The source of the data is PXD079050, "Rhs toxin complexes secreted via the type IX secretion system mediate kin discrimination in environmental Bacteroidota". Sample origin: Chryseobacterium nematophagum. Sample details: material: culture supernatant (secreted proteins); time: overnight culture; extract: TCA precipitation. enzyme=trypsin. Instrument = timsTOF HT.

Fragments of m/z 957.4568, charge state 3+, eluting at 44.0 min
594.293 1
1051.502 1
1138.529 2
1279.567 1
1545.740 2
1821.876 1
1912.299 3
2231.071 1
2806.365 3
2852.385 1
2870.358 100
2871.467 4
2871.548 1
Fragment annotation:
1051.502,y9
1545.740,y14
2231.071,y21
1138.529,b22^2
2870.358,parent
Best hit: IC[Carbamidomethyl]ASHAGLTLGEDGATHQVLEDIGM[Oxidation]MK
Estimated confidence: speculative, 30%
Alternative assignments: IC[Carbamidomethyl]ASHAGLTLGEDGATHQVLEDIGMM[Oxidation]K, speculative, 30%
Positional isomers that this scan does not fully resolve.
Precursor neutral mass: 2869.349 Da